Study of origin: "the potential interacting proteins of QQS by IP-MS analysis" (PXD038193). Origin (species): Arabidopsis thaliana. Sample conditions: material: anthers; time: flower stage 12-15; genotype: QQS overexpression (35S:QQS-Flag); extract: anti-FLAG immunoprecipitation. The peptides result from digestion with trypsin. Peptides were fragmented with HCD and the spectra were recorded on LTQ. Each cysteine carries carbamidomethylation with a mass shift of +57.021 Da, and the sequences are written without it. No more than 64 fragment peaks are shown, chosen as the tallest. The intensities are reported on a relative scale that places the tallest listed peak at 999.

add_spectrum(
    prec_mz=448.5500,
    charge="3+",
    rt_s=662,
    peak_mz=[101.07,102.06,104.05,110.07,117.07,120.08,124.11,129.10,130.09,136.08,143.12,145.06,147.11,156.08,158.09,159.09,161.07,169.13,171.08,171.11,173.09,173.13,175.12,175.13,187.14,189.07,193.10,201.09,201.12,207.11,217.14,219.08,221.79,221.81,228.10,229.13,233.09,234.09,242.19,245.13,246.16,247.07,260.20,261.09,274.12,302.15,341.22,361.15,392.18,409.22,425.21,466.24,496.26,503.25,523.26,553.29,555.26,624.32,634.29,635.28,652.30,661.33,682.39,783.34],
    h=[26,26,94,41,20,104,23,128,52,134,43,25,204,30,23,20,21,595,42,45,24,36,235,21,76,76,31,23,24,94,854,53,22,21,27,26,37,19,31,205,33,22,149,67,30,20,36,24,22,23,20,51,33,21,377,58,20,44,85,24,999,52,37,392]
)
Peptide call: VAEESGFAGPSHR
Confidence: 90%
Other possibilities: none in contention
Calculated monoisotopic mass: 1342.6266 Da
Cleavages seen: 5 of 12
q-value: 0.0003
Neutral mass: 1342.628 Da
Peak identities: 175.12 y1 | 120.08 F immonium | 553.29 y5 | 171.11 b2 | 624.32 y6 | 143.12 a2 | 110.07 H immonium | 496.26 y4 | 102.06 E immonium | 158.09 y1-NH3